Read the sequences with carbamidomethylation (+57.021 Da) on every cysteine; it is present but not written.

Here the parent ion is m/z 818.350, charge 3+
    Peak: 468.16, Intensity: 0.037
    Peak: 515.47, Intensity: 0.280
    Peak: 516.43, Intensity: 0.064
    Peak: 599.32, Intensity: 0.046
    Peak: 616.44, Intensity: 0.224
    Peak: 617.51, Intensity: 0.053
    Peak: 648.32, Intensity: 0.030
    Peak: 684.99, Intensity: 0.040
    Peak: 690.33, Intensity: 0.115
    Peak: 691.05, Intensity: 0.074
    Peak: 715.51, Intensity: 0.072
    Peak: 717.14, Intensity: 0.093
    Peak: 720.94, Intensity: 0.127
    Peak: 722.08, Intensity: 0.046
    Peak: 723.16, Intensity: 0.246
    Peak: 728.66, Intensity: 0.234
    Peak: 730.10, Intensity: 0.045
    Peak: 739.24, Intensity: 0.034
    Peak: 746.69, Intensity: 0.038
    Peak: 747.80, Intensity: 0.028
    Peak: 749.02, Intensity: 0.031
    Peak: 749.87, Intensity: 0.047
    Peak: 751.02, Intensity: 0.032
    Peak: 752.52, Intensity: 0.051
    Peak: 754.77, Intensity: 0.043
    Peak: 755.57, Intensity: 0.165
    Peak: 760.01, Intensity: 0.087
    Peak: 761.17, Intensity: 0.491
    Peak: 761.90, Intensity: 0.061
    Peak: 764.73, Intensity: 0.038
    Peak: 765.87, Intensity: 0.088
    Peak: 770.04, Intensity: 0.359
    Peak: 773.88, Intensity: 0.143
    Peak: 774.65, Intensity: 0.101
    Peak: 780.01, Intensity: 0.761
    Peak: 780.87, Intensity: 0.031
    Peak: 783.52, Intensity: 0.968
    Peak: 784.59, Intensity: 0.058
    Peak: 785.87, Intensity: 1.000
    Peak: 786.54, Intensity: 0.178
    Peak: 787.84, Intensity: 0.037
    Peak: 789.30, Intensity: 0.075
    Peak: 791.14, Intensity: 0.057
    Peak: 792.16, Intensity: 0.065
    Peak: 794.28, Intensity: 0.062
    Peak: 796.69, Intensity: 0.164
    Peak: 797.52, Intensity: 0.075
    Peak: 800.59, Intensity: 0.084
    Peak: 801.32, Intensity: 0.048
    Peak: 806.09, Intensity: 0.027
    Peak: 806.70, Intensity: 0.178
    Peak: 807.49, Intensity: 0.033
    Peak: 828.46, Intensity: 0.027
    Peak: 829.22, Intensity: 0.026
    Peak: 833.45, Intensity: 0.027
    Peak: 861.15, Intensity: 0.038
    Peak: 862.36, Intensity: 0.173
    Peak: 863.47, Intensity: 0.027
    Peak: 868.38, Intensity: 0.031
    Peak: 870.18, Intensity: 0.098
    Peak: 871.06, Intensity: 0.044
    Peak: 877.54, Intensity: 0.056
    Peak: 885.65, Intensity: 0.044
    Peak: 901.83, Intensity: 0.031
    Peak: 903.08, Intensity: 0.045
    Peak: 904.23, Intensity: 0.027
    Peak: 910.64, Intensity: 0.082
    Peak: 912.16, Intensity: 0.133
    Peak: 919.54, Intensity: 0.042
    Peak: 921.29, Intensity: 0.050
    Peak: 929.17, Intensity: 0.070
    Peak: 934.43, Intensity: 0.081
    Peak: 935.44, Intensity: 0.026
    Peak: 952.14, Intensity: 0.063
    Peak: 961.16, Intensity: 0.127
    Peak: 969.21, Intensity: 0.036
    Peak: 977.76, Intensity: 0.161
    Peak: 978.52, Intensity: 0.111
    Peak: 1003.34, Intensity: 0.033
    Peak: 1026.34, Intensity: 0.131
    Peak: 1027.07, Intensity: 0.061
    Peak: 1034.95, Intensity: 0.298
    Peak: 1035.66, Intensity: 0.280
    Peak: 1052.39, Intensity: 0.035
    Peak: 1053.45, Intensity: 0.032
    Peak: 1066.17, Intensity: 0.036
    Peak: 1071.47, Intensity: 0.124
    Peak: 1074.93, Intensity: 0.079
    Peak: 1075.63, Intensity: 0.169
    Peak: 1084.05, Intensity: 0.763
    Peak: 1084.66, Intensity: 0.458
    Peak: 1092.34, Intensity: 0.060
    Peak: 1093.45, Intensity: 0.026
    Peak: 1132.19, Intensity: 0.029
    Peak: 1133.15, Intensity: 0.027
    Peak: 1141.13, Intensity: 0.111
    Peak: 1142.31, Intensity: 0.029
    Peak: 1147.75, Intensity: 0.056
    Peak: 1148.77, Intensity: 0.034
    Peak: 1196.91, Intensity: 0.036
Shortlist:
1. ATNPDSNGS[+79.9663]SHGTGLDM[+15.9949]VTPVSGR: tentative
2. ATNPDSNGSS[+79.9663]HGTGLDM[+15.9949]VTPVSGR: speculative
3. ATNPDSNGSSHGT[+79.9663]GLDM[+15.9949]VTPVSGR: speculative
Peak identities (top candidate): prec-H3PO4+++ (785.87) | y21++ (1084.05) | y22+++ (761.17) | y5+ (515.47) | y20++ (1035.66) | y6+ (616.44) | y8+ (862.36) | b16++ (796.69) | y9+ (977.76) | b19-H2O++ (961.16) | y22++ (1141.13) | b17++ (870.18) | y15++ (765.87) | b18-H2O++ (910.64) | y18++ (934.43) | y7+ (715.51) | y5+ 13C (516.43) | y11+ (1147.75) | y6+ 13C (617.51) | y11+ 13C (1148.77) | y8+ 13C (863.47)

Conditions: Species sampled: Arabidopsis thaliana. Guard cell protoplasts, TCA precipitation, urea lysis, reduction/alkylation, Lys-C/trypsin digestion, HAMMOC titania phosphopeptide enrichment, nanoLC C18 (80 min gradient), LTQ-Orbitrap DDA. Conditions of this sample: material: guard cell protoplasts; extract: phosphopeptide enrichment (HAMMOC titania). The proteins had been digested by trypsin. The data come from LTQ Orbitrap. Fragments were measured at unit resolution, so match them within 0.5 m/z.